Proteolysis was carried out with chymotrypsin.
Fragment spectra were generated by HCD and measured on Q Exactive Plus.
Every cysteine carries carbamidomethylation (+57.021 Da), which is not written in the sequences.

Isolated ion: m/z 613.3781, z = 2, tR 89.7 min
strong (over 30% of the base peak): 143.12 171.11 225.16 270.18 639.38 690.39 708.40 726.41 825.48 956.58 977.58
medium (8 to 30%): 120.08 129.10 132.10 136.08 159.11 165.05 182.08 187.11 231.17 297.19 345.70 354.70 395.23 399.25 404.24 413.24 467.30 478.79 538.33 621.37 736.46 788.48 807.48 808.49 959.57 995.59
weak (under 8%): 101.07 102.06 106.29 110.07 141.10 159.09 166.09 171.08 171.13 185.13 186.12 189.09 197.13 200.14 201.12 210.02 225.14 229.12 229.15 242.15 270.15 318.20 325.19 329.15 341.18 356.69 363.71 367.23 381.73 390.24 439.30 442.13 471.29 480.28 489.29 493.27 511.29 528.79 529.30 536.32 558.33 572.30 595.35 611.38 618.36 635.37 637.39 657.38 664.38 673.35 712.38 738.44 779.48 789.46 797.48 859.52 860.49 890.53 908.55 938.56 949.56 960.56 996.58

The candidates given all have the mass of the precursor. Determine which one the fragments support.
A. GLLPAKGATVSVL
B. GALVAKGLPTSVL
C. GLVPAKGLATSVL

Option C, GLVPAKGLATSVL.

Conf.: confident, 99%
Explained peaks:
- 132.10: y1
- 143.12: a2
- 171.11: b2
- 231.17: y2
- 242.15: GLA internal
- 270.18: b3
- 297.19: PAK internal
- 318.20: y3
- 367.23: b4
- 467.30: PAKGL internal
- 478.79: y10^2
- 489.29: b11-18^2
- 538.33: PAKGLA internal
- 859.52: y9
- 908.55: b10
- 938.56: y10-18
- 956.58: y10
- 977.58: b11-18
- 995.59: b11